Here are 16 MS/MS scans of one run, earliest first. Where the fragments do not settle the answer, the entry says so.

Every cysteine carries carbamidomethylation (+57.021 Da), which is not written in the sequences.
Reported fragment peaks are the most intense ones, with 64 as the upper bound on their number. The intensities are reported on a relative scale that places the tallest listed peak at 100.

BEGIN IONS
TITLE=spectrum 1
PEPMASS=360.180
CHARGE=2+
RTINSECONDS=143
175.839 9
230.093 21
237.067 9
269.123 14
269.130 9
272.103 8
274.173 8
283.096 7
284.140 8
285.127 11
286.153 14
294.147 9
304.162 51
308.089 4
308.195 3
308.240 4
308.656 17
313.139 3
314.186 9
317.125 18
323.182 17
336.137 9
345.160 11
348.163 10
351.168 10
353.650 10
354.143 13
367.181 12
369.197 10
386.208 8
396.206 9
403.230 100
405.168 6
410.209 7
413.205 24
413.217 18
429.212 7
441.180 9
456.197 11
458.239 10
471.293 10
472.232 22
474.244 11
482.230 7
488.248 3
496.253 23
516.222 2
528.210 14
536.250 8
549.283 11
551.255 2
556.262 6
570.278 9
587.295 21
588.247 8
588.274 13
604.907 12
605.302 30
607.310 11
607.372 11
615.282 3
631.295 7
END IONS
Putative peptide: MQGQAGK (prob. 50%) / something unlisted (prob. 50%)
Explained peaks: 317.125 is b3; 351.168 is precursor-H2O(2+); 386.208 is y4-NH3; 403.230 is y4; 516.222 is b5

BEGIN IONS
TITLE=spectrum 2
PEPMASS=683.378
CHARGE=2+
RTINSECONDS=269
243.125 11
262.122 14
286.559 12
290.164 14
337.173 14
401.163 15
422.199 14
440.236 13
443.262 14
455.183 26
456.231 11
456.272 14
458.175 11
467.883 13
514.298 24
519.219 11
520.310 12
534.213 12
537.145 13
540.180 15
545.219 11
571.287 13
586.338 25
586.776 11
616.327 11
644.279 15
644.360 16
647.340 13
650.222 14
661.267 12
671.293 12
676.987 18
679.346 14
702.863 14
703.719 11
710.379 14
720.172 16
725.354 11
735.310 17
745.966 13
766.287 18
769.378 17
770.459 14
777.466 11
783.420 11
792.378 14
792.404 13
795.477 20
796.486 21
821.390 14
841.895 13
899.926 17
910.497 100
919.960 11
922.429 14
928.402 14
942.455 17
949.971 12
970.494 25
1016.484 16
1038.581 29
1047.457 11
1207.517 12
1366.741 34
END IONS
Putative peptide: VNNKDLPAPIER (prob. 90%)
Calculated monoisotopic mass: 1364.7412 Da
Order not fixed by the main ion series: V1-N3, L6-A8, P9-R12
Explained peaks: 514.298 is y4; 571.287 is b5; 777.466 is y7-H2O; 795.477 is y7; 796.486 is y7+i; 910.497 is y8; 1038.581 is y9

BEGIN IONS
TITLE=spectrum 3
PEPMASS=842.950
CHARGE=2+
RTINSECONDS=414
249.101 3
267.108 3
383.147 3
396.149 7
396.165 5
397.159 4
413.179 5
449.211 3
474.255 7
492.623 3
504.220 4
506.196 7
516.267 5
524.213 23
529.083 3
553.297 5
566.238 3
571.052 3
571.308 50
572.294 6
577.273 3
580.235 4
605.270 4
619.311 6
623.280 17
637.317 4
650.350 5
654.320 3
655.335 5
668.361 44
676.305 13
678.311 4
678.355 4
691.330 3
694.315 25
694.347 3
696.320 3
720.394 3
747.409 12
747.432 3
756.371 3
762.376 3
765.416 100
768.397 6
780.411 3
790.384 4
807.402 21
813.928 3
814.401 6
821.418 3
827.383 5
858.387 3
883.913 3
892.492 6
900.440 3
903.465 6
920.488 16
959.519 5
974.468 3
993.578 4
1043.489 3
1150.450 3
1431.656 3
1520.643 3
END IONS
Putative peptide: EHEQVALIPPPPTEK (prob. 99%)
Calculated monoisotopic mass: 1683.8832 Da
Source protein: Protein SRL3 (SRL3, P36167)
Species: Saccharomyces cerevisiae
Order not fixed by the main ion series: E1-H2, P12-K15
Explained peaks: 249.101 is b2-H2O; 267.108 is b2; 396.149 is b3; 474.255 is y4; 506.196 is b4-H2O; 524.213 is b4; 553.297 is y5-H2O; 571.308 is y5; 605.270 is b5-H2O; 619.311 is int. PPPPTE; 623.280 is b5; 650.350 is y6-H2O; 668.361 is y6; 676.305 is b6-H2O; 694.315 is b6; 747.409 is y7-H2O; 765.416 is y7; 790.384 is b7-NH3; 807.402 is b7; 892.492 is a8; 903.465 is b8-NH3; 920.488 is b8

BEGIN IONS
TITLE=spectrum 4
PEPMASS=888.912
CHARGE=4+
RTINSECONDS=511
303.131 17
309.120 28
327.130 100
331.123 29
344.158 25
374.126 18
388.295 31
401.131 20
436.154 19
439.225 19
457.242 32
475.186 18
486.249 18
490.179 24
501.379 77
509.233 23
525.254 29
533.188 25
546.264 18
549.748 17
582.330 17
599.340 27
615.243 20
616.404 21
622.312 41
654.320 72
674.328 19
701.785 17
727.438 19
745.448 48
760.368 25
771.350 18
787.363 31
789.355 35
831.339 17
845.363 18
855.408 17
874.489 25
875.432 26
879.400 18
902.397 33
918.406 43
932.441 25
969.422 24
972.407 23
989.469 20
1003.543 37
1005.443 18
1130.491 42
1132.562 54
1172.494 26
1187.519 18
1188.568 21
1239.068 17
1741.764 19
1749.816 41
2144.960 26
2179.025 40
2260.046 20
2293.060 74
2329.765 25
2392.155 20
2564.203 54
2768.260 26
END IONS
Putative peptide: QSQLSQDSDATVDERPYQNEEEEEEDLKLK (prob. 90%)
Calculated monoisotopic mass: 3551.6023 Da
Source protein: G1/S-specific cyclin CLN2 (CLN2, P20438)
Species: Saccharomyces cerevisiae
Order not fixed by the main ion series: Q1-Q3, S5-D7, S8-D9, A10-T11, D13-P16, Y17-E21, K28-K30
Explained peaks: 327.130 is b3-NH3; 344.158 is b3; 388.295 is y3; 439.225 is b4-H2O; 457.242 is b4; 501.379 is y4; 616.404 is y5; 622.312 is y10-H2O(2+); 654.320 is b6-H2O; 727.438 is y6-H2O; 745.448 is y6; 787.363 is b7; 855.408 is y21(3+); 874.489 is y7; 879.400 is b16(2+); 972.407 is b9-NH3; 1003.543 is y8; 1132.562 is y9; 2144.960 is b19-H2O; 2293.060 is y18; 2392.155 is y19; 2564.203 is y21

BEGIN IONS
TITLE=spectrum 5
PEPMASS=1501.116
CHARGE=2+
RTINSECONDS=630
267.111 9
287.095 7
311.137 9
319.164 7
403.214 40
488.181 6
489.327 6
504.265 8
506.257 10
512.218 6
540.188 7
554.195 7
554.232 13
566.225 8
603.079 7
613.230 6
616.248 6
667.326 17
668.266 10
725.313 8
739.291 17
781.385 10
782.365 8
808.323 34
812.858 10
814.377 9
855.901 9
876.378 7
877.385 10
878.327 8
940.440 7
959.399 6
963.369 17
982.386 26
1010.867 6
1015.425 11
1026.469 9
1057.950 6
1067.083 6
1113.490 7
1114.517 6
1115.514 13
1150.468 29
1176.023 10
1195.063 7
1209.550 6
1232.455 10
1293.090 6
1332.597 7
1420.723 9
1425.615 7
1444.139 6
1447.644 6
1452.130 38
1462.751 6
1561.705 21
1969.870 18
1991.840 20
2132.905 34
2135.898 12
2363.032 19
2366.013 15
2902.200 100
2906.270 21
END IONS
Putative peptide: YFDQNASSSSVSS(ph)PSTYSSGTNYTPMR (prob. 55%) / YFDQNASSSSVS(ph)SPSTYSSGTNYTPMR (prob. 10%) / YFDQNAS(ph)SSSVSSPSTYSSGTNYTPMR (prob. 5%) / YFDQNASSS(ph)SVSSPSTYSSGTNYTPMR (prob. 5%) / something unlisted (prob. 25%)
The doubt is over which residue is modified.
Explained peaks (best match): 311.137 is b2; 403.214 is y3; 504.265 is y4; 554.232 is b4; 667.326 is y5; 668.266 is b5; 739.291 is b6; 808.323 is b7-H2O; 982.386 is b9-H2O; 1026.469 is y9; 1113.490 is y10; 1447.644 is y13-NH3; 1452.130 is precursor-H3PO4(2+); 1561.705 is y14

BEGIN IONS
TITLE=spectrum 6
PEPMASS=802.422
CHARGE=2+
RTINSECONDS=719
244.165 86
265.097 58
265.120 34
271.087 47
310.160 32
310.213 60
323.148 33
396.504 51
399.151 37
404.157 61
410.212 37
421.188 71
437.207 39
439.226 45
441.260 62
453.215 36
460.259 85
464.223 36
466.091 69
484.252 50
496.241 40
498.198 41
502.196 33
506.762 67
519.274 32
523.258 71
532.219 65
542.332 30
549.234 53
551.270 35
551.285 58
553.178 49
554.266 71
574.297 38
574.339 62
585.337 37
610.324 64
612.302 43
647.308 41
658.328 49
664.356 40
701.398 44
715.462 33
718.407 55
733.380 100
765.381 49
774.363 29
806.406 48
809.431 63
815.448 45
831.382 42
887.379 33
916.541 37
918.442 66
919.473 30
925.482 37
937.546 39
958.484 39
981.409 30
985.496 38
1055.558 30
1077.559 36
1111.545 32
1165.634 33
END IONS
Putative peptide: MLITLNANALQCNK (prob. 90%)
Calculated monoisotopic mass: 1602.8222 Da
Source protein: Regulatory protein SWI4 (SWI4, P25302)
Species: Saccharomyces cerevisiae
Order not fixed by the main ion series: M1-N6, A7-N8, A9-L10, C12-K14
Explained peaks: 404.157 is y3-NH3; 421.188 is y3; 441.260 is b4-H2O; 532.219 is y4-NH3; 549.234 is y4; 733.380 is y6; 918.442 is y8; 925.482 is b9-NH3; 1165.634 is b11-H2O

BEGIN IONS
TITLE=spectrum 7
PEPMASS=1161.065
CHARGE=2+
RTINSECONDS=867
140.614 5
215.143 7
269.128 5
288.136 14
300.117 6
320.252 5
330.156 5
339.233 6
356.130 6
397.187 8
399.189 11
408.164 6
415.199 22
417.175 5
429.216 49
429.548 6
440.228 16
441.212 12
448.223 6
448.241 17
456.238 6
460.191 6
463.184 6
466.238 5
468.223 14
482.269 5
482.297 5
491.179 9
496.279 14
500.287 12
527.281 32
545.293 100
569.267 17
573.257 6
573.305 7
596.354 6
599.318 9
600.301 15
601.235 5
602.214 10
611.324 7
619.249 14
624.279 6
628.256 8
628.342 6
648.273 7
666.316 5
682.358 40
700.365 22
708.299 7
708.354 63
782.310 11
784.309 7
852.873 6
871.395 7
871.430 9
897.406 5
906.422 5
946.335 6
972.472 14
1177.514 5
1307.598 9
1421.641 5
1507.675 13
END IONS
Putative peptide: LEWVASISGGVSYTYYPDSVK (prob. 90%)
Calculated monoisotopic mass: 2320.1263 Da
Order not fixed by the main ion series: L1-W3, V4-A5, S6-Y13, D18-K21
Explained peaks: 215.143 is a2; 397.187 is int. EWV-H2O; 399.189 is int. PDSV; 415.199 is int. EWV; 429.216 is b3; 448.241 is y4; 463.184 is int. YPDS; 527.281 is y5-H2O; 545.293 is y5; 599.318 is b5; 708.354 is y6; 871.430 is y7; 972.472 is y8

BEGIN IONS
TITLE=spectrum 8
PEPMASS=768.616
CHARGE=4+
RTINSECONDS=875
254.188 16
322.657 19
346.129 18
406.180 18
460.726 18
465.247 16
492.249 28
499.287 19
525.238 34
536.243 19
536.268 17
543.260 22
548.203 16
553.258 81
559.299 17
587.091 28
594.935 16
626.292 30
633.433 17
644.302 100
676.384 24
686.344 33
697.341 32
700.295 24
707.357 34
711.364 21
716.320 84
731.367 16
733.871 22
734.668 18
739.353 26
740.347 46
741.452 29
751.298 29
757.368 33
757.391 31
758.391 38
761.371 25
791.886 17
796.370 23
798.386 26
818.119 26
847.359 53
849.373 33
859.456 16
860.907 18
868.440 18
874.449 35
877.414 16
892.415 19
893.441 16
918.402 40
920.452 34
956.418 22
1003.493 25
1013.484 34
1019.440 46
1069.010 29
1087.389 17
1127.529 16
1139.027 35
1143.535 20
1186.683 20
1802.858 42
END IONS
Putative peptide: DNAKNTLYLQM(ox)SSLKSEDTALYYCAR (prob. 60%) / something unlisted (prob. 40%)
Explained peaks: 322.657 is b6(2+); 346.129 is int. EDT; 406.180 is y3; 460.726 is b8(2+); 492.249 is int. NTLY; 525.238 is b5-H2O; 543.260 is b5; 626.292 is b6-H2O; 644.302 is b6; 740.347 is b7-NH3; 757.391 is b7; 798.386 is b14(2+); 920.452 is b8

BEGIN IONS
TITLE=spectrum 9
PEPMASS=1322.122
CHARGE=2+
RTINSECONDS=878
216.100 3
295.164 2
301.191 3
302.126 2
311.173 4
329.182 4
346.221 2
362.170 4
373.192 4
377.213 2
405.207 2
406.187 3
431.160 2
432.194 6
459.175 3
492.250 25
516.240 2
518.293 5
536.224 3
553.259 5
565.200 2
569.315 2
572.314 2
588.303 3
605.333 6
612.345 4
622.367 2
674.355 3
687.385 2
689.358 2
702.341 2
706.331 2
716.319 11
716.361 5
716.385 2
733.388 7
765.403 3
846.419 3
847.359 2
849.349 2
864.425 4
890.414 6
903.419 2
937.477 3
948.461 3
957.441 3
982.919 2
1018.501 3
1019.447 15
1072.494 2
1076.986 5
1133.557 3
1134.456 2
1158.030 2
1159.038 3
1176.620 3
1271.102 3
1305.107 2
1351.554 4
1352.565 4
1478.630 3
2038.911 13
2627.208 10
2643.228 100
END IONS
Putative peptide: NTLYLQM(ox)SSLKSEDTALYYCAR (prob. 90%)
Calculated monoisotopic mass: 2642.2356 Da
Order not fixed by the main ion series: N1-T2, M7-T15, A16-Y19, C20-R22
Explained peaks: 216.100 is b2; 301.191 is a3; 311.173 is b3-H2O; 329.182 is b3; 406.187 is y3; 492.250 is b4; 588.303 is b5-NH3; 605.333 is b5; 716.361 is b6-NH3; 733.388 is b6; 864.425 is b15(2+); 1158.030 is y19(2+); 2038.911 is y17; 2643.228 is precursor

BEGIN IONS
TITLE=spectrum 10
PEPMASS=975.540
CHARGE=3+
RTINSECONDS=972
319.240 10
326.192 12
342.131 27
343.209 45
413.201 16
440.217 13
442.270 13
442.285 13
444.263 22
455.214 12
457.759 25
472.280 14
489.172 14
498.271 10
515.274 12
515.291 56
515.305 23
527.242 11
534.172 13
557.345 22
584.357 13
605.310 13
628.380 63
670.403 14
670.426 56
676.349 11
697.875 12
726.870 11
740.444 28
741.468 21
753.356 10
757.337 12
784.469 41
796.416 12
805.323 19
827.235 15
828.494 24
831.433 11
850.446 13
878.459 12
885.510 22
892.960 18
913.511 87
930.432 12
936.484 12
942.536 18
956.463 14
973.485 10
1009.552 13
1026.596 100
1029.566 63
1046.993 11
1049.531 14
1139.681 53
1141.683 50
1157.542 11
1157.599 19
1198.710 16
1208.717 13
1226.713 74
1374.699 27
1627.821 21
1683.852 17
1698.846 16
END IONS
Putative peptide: SRVLTINELISPNLDTESNSLLATPAR (prob. 90%)
Calculated monoisotopic mass: 2923.5615 Da
Source protein: Protein SRL3 (SRL3, P36167)
Species: Saccharomyces cerevisiae
Order not fixed by the main ion series: S1-V3, L4-T5, P12-L14, D15-E17, T24-R27
Explained peaks: 343.209 is b3; 440.217 is int. PNLD; 442.270 is int. LTIN; 444.263 is y4; 498.271 is y5-NH3; 515.291 is y5; 557.345 is b5; 628.380 is y6; 670.426 is b6; 741.468 is y7; 784.469 is b7; 828.494 is y8; 913.511 is b8; 942.536 is y9; 1026.596 is b9; 1029.566 is y10; 1139.681 is b10; 1198.710 is a11; 1208.717 is b11-H2O; 1226.713 is b11; 1374.699 is y13

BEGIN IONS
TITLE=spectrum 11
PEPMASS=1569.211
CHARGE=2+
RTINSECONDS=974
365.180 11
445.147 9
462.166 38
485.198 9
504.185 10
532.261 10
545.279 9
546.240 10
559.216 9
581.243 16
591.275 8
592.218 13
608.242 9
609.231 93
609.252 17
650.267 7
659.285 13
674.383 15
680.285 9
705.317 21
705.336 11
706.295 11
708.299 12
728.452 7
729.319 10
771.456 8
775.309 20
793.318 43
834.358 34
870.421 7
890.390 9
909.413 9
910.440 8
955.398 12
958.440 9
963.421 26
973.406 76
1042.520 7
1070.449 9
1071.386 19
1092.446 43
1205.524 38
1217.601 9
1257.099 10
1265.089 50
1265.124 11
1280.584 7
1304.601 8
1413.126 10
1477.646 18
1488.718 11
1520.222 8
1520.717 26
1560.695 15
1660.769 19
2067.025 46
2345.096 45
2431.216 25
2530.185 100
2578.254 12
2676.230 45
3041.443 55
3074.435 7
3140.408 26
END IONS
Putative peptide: NAEM(ox)FPSPT(ph)PPLVSPTAVIEEENDDSVR (prob. 90%) / NAEM(ox)FPS(ph)PTPPLVSPTAVIEEENDDSVR (prob. 5%)
The doubt is over which residue is modified.
Calculated monoisotopic mass: 3136.3948 Da
Source protein: Protein SRL3 (SRL3, P36167)
Species: Saccharomyces cerevisiae
Order not fixed by the main ion series: N1-M4, P8-T9, P10-V13, S14-A17, D24-R28
Explained peaks (best match): 462.166 is b4; 581.243 is a5; 591.275 is y5; 609.231 is b5; 705.317 is y6; 706.295 is b6; 729.319 is b7-CH4SO; 775.309 is b7-H2O; 793.318 is b7; 834.358 is y7; 973.406 is b9-H3PO4; 1071.386 is b9; 1092.446 is y9; 1205.524 is y10; 1265.089 is y23(2+); 1304.601 is y11; 1477.646 is b13; 1520.222 is precursor-H3PO4(2+); 1520.717 is precursor-H3PO4(2+)+i; 1560.695 is precursor-NH3(2+); 1660.769 is y15; 2067.025 is y19; 2345.096 is y21; 2431.216 is y23-H3PO4; 2578.254 is y24-H3PO4; 2676.230 is y24

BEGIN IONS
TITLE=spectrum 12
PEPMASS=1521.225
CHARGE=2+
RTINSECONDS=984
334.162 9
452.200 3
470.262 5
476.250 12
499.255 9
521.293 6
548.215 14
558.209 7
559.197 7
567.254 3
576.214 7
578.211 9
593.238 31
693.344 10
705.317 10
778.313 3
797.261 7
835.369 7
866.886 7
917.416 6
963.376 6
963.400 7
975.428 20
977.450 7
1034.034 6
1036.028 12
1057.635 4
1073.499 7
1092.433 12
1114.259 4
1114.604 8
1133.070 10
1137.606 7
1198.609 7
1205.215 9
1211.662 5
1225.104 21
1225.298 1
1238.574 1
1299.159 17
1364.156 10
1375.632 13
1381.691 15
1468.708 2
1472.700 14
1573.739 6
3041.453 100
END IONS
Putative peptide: NAEMFPSPTPPLVSPTAVIEEENDDSVR (prob. 90%)
Calculated monoisotopic mass: 3040.4335 Da
Source protein: Protein SRL3 (SRL3, P36167)
Species: Saccharomyces cerevisiae
Order not fixed by the main ion series: N1-E3, M4-F5, P6-S7, P8-T9, P10-V13, P15-T16, A17-I19, N23-D24, D25-R28
Explained peaks: 476.250 is y4; 576.214 is b5-NH3; 593.238 is b5; 705.317 is y6; 963.400 is y8; 975.428 is b9; 1034.034 is y19(2+); 1092.433 is y9; 1133.070 is y21(2+); 1225.104 is y23(2+); 1364.156 is y25(2+); 1375.632 is y12; 1381.691 is b13; 1468.708 is b14; 1573.739 is y14; 3041.453 is precursor

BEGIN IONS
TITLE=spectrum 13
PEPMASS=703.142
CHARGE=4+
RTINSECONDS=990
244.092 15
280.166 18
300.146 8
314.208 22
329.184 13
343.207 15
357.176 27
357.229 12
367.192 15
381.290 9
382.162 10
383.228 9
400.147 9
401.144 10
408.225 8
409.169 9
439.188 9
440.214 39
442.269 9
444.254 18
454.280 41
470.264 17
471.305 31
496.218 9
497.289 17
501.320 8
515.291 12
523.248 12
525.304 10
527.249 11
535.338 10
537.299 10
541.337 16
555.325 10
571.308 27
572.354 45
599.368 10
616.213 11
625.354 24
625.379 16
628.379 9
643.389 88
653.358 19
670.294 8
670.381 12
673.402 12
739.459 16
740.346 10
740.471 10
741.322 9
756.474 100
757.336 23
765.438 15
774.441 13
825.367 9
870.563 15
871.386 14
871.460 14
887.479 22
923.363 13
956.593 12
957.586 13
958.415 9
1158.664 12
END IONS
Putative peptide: VLTINELISPNLDTESNSLLATPARK (prob. 90%)
Calculated monoisotopic mass: 2808.5233 Da
Source protein: Protein SRL3 (SRL3, P36167)
Species: Saccharomyces cerevisiae
Order not fixed by the main ion series: V1-T3, I4-N5, L7-N17, S18-L19, P23-K26
Explained peaks: 244.092 is int. NE; 314.208 is b3; 329.184 is int. TIN; 357.176 is int. INE; 357.229 is y3-NH3; 383.228 is int. LATP; 440.214 is int. PNLD; 442.269 is int. LTIN; 454.280 is y4-NH3; 470.264 is int. INEL; 471.305 is y4; 541.337 is b5; 555.325 is y5-NH3; 572.354 is y5; 625.379 is y6-H2O; 643.389 is y6; 653.358 is b6-NH3; 670.381 is b6; 756.474 is y7; 956.593 is y9

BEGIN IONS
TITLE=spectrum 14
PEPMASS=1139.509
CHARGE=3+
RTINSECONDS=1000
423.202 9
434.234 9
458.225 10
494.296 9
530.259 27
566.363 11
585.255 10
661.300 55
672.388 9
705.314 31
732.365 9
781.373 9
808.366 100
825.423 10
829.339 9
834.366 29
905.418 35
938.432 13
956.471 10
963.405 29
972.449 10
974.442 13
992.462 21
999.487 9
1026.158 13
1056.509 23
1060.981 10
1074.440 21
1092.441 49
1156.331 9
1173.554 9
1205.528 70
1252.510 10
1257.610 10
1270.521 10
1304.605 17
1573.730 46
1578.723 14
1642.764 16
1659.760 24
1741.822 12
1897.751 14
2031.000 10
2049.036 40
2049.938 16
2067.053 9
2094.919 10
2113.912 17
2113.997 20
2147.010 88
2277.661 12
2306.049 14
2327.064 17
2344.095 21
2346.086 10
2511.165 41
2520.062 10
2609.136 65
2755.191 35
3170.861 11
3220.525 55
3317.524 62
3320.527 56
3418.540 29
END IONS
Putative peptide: SKNAEMFPSPT(ph)PPLVS(ph)PTAVIEEENDDSVR (prob. 75%) / SKNAEMFPS(ph)PTPPLVS(ph)PTAVIEEENDDSVR (prob. 20%)
The doubt is over which residue is modified.
Source protein: Protein SRL3 (SRL3, P36167)
Species: Saccharomyces cerevisiae
Explained peaks (best match): 530.259 is b5; 661.300 is b6; 705.314 is y6; 808.366 is b7; 834.366 is y7; 905.418 is b8; 963.405 is y8; 972.449 is b18-H3PO4(2+); 974.442 is b9-H2O; 992.462 is b9; 1074.440 is y9-H2O; 1092.441 is y9; 1205.528 is y10; 1252.510 is b11-H2O; 1270.521 is b11; 1304.605 is y11; 1573.730 is y14; 1642.764 is y15-H3PO4; 1659.760 is b15-NH3; 1741.822 is y16-H3PO4; 2049.036 is y19-H3PO4; 2049.938 is y18; 2094.919 is b19-H2O; 2113.997 is b20-H3PO4; 2147.010 is y19; 2327.064 is y21-H3PO4; 2511.165 is y23-H3PO4; 2609.136 is y23

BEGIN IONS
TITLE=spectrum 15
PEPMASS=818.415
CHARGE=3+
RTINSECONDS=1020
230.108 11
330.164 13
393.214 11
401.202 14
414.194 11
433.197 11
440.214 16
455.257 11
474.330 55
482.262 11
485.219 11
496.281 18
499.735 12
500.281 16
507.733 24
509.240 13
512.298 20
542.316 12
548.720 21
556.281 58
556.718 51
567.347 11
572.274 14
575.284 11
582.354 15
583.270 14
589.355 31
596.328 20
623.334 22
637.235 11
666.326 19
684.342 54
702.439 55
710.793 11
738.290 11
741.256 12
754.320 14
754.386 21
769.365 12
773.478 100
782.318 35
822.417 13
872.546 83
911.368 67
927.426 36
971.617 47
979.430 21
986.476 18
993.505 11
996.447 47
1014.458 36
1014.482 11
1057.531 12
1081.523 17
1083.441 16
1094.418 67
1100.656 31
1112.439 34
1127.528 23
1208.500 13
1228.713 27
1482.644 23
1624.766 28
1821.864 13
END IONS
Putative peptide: RTQS(ph)TQENSLQEVVAIDTLLK (prob. 55%) / RT(ph)QSTQENSLQEVVAIDTLLK (prob. 25%) / RTQST(ph)QENSLQEVVAIDTLLK (prob. 20%)
The doubt is over which residue is modified.
Source protein: Protein SRL3 (SRL3, P36167)
Species: Saccharomyces cerevisiae
Explained peaks (best match): 330.164 is int. IDT; 401.202 is int. AIDT; 474.330 is y4; 507.733 is b9-H3PO4(2+); 542.316 is y10-NH3(2+); 556.281 is b5-H3PO4; 556.718 is b9(2+); 589.355 is y5; 637.235 is b5-NH3; 684.342 is b6-H3PO4; 702.439 is y6; 773.478 is y7; 782.318 is b6; 872.546 is y8; 911.368 is b7; 927.426 is b8-H3PO4; 971.617 is y9; 1014.458 is b9-H3PO4; 1094.418 is b9-H2O; 1100.656 is y10; 1112.439 is b9; 1208.500 is b10-NH3; 1228.713 is y11; 1482.644 is b12

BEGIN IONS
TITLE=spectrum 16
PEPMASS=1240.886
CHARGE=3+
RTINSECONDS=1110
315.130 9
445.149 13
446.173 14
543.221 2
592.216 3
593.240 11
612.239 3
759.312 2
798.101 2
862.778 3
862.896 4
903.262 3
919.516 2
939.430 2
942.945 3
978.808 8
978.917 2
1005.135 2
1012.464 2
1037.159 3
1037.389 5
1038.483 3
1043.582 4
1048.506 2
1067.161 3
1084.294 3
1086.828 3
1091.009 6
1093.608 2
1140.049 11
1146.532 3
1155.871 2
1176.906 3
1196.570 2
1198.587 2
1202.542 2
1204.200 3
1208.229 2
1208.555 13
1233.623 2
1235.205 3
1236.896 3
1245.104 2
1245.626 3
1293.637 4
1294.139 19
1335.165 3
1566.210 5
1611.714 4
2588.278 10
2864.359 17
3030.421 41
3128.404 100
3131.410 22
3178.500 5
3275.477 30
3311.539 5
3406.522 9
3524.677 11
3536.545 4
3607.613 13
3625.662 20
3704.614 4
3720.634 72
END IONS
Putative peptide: NAEMFPS(ph)PT(ph)PPLVSPTAVIEEENDDSVREFSR (prob. 90%)
Calculated monoisotopic mass: 3719.6104 Da
Source protein: Protein SRL3 (SRL3, P36167)
Species: Saccharomyces cerevisiae
Order not fixed by the main ion series: N1-E3, P6-S7, P8-T9, V13-V18, E20-R32
Explained peaks: 315.130 is b3; 446.173 is b4; 593.240 is b5; 759.312 is b7-H3PO4; 862.896 is y14(2+); 939.430 is y16-NH3(2+); 1037.389 is b9-H3PO4; 1038.483 is y18-NH3(2+); 1140.049 is y20(2+); 1196.570 is y21(2+); 1208.229 is precursor-H3PO4(3+); 1235.205 is precursor-NH3(3+); 1245.104 is y22(2+); 1293.637 is y23(2+); 1335.165 is y24-H3PO4(2+); 1611.714 is y13; 2864.359 is y25; 3030.421 is y27-H3PO4; 3128.404 is y27; 3275.477 is y28; 3406.522 is y29; 3720.634 is precursor

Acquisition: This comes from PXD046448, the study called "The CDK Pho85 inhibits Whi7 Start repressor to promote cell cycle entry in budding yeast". The sample analysed here came from Saccharomyces cerevisiae. Phosphoproteomics of budding yeast comparing wild-type and pho85 deletion cells expressing GAL1-driven WHI7-HA induced with beta-estradiol. Whi7 was immunoprecipitated and phosphopeptides were enriched to find Pho85-dependent phosphorylation. Conditions of this sample: genotype: wild type. The digesting enzyme was trypsin.